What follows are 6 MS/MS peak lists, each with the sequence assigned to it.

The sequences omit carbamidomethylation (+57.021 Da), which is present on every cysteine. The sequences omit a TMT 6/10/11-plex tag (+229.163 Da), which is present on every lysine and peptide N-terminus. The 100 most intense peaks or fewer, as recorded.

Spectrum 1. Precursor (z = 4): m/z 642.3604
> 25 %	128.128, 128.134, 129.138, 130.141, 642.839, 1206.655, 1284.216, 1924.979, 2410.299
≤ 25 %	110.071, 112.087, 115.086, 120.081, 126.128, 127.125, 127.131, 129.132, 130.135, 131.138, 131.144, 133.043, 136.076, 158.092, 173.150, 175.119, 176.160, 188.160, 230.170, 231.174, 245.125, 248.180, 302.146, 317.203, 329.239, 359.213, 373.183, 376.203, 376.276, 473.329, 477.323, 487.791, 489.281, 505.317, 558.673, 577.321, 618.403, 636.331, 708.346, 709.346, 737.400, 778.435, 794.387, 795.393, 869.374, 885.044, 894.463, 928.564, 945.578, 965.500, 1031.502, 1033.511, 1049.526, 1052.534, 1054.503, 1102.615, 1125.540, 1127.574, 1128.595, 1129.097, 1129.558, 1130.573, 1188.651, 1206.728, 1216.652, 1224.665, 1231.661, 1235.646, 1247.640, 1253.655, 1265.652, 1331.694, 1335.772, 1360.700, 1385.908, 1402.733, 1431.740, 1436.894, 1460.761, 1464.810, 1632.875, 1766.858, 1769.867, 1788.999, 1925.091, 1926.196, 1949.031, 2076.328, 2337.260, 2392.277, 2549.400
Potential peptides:
1) EKQEEEEAKCLEK, fairly high, 90%
Fragment matches: 376.28: y1; 505.32: y2; 618.40: y3; 778.44: y4; 1206.73: y6; 1335.77: y7; 1464.81: y8; 359.21: b1; 1102.62: b5; 1231.66: b6; 1360.70: b7; 1431.74: b8; 1789.00: b9; 1949.03: b10; 133.04: immonium C(cam); 230.17: intact tag; 126.13: reporter; 127.13: reporter; 127.13: reporter; 128.13: reporter; 128.13: reporter; 129.13: reporter; 129.14: reporter; 130.14: reporter; 130.14: reporter; 131.14: reporter; 131.14: reporter; 231.17: intact tag isotope

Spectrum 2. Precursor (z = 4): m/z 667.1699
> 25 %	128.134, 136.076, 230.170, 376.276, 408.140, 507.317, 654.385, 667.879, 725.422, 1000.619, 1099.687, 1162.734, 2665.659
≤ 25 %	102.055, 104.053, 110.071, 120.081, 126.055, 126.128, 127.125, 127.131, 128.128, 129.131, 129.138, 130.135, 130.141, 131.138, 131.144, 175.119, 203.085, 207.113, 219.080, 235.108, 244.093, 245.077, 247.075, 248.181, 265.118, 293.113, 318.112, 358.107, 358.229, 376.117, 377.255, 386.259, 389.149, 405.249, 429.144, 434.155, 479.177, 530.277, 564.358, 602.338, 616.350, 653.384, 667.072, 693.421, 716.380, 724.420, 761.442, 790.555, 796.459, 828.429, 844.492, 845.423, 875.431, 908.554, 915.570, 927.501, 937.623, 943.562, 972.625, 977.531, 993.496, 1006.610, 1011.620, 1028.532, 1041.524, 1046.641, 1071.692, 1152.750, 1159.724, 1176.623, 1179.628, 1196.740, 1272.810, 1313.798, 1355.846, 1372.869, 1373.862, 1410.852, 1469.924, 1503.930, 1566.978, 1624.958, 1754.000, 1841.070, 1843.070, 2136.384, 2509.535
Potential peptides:
1) GQDIKVPPPLPQFGKK, high, 98%
Fragment matches: 376.28: y1; 790.56: y3; 937.62: y4; 1162.73: y6; 1372.87: y8; 1469.92: y9; 1566.98: y10; 2136.38: y13; 530.28: b3; 1000.62: b5; 1099.69: b6; 1196.74: b7; 1503.93: b10; 1355.85: y8-NH3; 972.63: a5; 1071.69: a6; 2665.66: precursor; 405.25: int(PPPL); 120.08: immonium F; 230.17: intact tag; 126.13: reporter; 127.13: reporter; 127.13: reporter; 128.13: reporter; 128.13: reporter; 129.13: reporter; 129.14: reporter; 130.14: reporter; 130.14: reporter; 131.14: reporter; 131.14: reporter

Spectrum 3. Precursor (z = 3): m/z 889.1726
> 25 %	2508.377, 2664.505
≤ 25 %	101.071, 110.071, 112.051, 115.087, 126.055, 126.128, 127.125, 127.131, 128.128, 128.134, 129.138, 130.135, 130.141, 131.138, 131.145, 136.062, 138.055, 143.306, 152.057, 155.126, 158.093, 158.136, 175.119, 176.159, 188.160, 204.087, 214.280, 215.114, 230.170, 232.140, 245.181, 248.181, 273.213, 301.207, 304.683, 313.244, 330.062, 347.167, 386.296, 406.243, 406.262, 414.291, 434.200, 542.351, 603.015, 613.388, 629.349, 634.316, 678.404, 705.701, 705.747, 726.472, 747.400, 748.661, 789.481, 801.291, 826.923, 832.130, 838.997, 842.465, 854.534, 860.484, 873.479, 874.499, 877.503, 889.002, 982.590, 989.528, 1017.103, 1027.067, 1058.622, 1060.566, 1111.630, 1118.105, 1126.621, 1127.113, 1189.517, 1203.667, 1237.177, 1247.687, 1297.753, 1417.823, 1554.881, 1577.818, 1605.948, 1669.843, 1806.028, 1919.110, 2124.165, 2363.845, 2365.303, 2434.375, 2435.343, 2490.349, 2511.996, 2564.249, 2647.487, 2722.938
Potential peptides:
1) ALQALQQEHKAEIITVSDGR, high, 99%
Fragment matches: 175.12: y1; 232.14: y2; 347.17: y3; 434.20: y4; 634.32: y6; 747.40: y7; 860.48: y8; 989.53: y9; 1060.57: y10; 1417.82: y11; 1554.88: y12; 842.47: y13^2; 1027.07: y16^2; 2124.17: y17; 1126.62: y18^2; 2365.30: y19; 301.21: b1; 414.29: b2; 542.35: b3; 613.39: b4; 726.47: b5; 854.53: b6; 982.59: b7; 1111.63: b8; 1605.95: b10; 839.00: b11^2; 1806.03: b12; 1919.11: b13; 2434.38: b18; 158.09: y1-NH3; 215.11: y2-NH3; 1118.11: y18-NH3^2; 1058.62: b15-NH3^2; 273.21: a1; 386.30: a2; 101.07: immonium Q; 110.07: immonium H; 230.17: intact tag; 126.13: reporter; 127.13: reporter; 127.13: reporter; 128.13: reporter; 128.13: reporter; 129.14: reporter; 130.14: reporter; 130.14: reporter; 131.14: reporter; 131.15: reporter; 1127.11: y18^2 isotope

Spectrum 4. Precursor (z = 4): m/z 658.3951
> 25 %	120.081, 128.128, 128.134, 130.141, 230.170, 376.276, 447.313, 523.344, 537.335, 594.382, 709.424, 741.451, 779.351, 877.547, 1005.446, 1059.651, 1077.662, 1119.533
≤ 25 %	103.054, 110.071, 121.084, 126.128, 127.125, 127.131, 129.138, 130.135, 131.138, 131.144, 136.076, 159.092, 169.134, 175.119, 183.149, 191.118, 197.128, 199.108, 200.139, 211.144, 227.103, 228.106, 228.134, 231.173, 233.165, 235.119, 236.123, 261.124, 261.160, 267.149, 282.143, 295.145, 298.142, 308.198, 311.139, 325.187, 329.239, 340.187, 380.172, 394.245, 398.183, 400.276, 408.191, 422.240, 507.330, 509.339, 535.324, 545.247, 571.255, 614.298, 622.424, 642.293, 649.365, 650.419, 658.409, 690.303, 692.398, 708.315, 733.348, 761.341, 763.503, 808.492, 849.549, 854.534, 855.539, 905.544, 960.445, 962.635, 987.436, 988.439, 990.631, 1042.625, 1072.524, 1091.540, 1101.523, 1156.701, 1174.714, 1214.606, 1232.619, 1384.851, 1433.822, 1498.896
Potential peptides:
1) VAHILNISPPLNLNPVWFK, high, 99%
Fragment matches: 376.28: y1; 523.34: y2; 709.42: y3; 808.49: y4; 905.54: y5; 329.24: b1; 400.28: b2; 537.34: b3; 650.42: b4; 763.50: b5; 877.55: b6; 990.63: b7; 1077.66: b8; 1174.71: b9; 1384.85: b11; 1498.90: b12; 692.40: y3-NH3; 1059.65: b8-H2O; 1156.70: b9-H2O; 509.34: a3; 622.42: a4; 849.55: a6; 962.64: a7; 169.13: int(PV-CO); 183.15: int(PL-CO); 197.13: int(PV); 200.14: int(LN-CO); 211.14: int(PL); 228.13: int(LN); 282.14: int(SPP); 308.20: int(PPL); 325.19: int(PLN); 422.24: int(PPLN); 535.32: int(PPLNL); 649.37: int(PPLNLN); 110.07: immonium H; 120.08: immonium F; 159.09: immonium W; 230.17: intact tag; 126.13: reporter; 127.13: reporter; 127.13: reporter; 128.13: reporter; 128.13: reporter; 129.14: reporter; 130.14: reporter; 130.14: reporter; 131.14: reporter; 131.14: reporter; 121.08: immonium F isotope; 231.17: intact tag isotope

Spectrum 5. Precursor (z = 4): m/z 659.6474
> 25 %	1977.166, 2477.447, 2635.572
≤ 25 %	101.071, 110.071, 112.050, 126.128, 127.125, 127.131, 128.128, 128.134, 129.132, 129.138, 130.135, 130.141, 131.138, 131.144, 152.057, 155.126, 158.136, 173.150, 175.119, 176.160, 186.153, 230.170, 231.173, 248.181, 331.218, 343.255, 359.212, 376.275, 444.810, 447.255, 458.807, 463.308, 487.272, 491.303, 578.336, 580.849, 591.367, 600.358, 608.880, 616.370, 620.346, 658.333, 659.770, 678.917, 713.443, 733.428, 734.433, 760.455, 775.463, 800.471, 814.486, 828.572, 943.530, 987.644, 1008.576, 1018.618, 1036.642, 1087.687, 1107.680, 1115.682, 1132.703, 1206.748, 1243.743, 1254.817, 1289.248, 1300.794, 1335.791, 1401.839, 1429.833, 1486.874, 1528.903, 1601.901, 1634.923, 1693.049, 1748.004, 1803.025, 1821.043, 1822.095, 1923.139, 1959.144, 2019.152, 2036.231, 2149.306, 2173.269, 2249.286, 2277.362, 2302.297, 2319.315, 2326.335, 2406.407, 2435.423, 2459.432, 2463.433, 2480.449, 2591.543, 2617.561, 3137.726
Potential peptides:
1) EQILTEKEVATKDSK, fairly high, 90%
Fragment matches: 376.28: y1; 463.31: y2; 578.34: y3; 1036.64: y5; 1107.68: y6; 1206.75: y7; 1335.79: y8; 1693.05: y9; 1822.10: y10; 1923.14: y11; 2036.23: y12; 1018.62: y12^2; 2149.31: y13; 2277.36: y14; 359.21: b1; 487.27: b2; 600.36: b3; 713.44: b4; 814.49: b5; 943.53: b6; 1300.79: b7; 1429.83: b8; 1528.90: b9; 800.47: b10^2; 2173.27: b13; 331.22: a1; 1401.84: a8; 2635.57: precursor; 101.07: immonium Q; 230.17: intact tag; 126.13: reporter; 127.13: reporter; 127.13: reporter; 128.13: reporter; 128.13: reporter; 129.13: reporter; 129.14: reporter; 130.14: reporter; 130.14: reporter; 131.14: reporter; 131.14: reporter; 231.17: intact tag isotope

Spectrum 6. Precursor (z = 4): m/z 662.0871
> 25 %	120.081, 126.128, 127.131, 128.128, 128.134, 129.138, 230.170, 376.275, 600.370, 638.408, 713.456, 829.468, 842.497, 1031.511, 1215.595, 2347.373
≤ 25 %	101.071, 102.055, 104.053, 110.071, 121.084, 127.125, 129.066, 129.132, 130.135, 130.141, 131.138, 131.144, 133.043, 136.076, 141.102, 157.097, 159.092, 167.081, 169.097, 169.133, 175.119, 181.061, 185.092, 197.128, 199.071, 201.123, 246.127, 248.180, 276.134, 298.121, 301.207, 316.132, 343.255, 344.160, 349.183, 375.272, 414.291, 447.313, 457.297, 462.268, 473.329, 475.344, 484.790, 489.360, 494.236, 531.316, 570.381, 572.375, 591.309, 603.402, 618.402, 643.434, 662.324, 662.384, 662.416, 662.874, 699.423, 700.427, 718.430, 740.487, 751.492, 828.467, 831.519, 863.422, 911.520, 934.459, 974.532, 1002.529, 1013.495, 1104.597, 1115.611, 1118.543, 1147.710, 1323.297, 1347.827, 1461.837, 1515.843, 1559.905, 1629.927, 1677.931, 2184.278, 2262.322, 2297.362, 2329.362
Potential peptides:
1) AIWIECLPSMPSPAGSQELSSR, high, 99%
Fragment matches: 175.12: y1; 349.18: y3; 462.27: y4; 591.31: y5; 863.42: y8; 934.46: y9; 1031.51: y10; 1118.54: y11; 1215.60: y12; 301.21: b1; 414.29: b2; 600.37: b3; 713.46: b4; 842.50: b5; 1002.53: b6; 1115.61: b7; 1013.50: y10-H2O; 572.38: a3; 974.53: a6; 298.12: int(PSM-H2O); 316.13: int(PSM); 101.07: immonium Q; 102.06: immonium E; 104.05: immonium M; 133.04: immonium C(cam); 159.09: immonium W; 230.17: intact tag; 126.13: reporter; 127.13: reporter; 127.13: reporter; 128.13: reporter; 128.13: reporter; 129.13: reporter; 129.14: reporter; 130.14: reporter; 130.14: reporter; 131.14: reporter; 131.14: reporter

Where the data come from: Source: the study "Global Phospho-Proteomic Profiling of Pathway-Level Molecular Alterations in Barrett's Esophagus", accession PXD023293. The biological material was derived from Homo sapiens. The digestion used trypsin. Spectra were acquired on Q Exactive HF-X. Where isotope peaks gave a fragment's charge, it was converted to its singly charged m/z.